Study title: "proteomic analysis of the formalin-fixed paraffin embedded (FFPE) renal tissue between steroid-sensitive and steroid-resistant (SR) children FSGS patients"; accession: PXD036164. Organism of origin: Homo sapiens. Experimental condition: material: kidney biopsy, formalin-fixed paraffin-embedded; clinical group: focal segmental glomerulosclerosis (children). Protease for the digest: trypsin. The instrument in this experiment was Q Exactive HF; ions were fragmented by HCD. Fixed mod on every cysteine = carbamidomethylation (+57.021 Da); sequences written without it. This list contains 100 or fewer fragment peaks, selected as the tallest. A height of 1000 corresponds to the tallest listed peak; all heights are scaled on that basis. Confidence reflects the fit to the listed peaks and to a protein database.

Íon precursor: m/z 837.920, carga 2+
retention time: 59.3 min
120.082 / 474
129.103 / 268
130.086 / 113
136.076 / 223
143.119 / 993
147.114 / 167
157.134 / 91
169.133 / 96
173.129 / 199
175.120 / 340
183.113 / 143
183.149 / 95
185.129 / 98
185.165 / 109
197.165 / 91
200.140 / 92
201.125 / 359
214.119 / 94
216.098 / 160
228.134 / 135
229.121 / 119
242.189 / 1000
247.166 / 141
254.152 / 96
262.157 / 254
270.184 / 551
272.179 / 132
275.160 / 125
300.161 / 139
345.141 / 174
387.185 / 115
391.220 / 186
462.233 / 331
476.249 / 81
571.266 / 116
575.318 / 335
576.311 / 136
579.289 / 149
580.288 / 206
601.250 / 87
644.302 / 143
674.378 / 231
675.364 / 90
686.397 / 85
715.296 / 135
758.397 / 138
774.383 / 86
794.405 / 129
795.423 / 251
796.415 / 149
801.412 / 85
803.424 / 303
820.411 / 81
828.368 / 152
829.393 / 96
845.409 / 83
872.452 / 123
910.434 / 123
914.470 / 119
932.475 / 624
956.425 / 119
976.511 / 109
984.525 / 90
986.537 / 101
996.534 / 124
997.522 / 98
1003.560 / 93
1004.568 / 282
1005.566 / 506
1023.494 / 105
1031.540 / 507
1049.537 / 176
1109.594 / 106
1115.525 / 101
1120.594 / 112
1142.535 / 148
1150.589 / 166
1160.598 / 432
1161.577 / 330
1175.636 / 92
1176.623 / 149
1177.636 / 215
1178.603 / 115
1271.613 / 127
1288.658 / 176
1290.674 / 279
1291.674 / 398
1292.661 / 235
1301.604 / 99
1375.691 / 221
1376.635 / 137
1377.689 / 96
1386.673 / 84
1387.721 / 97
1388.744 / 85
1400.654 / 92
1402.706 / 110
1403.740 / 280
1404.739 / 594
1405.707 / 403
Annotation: none made
Proposed peptide: not identified
Neutral mass: 1673.825 Da